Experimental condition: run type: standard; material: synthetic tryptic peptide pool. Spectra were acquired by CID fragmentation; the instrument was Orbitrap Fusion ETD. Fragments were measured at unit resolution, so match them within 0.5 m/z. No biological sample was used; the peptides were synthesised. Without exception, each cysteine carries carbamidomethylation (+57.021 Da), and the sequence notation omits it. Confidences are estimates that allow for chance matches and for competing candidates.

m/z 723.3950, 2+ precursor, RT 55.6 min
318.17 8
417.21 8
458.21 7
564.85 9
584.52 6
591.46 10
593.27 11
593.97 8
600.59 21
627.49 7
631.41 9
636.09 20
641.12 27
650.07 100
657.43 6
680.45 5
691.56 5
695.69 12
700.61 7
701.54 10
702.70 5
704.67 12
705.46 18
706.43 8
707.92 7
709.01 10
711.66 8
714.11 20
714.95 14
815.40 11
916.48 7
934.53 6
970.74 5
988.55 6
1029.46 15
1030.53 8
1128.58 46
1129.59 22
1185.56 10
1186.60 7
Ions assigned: {"318.17": "y3", "417.21": "y4", "458.21": "b3", "564.85": "b9++", "593.27": "b10++", "631.41": "y6", "650.07": "b11++", "815.40": "b6", "916.48": "b7", "988.55": "y9", "1029.46": "b8", "1030.53": "b8 isotope", "1128.58": "b9", "1129.59": "b9 isotope", "1185.56": "b10", "1186.60": "b10 isotope"}
Candidate sequences:
#1 WDRPLFTLVGLE (99%)
Backbone bonds with an ion: 7 of 11
Neutral mass: 1444.775 Da
Specificity: one end was not made by the enzyme
Order not shown by the fragments: W1-R3, P4-F6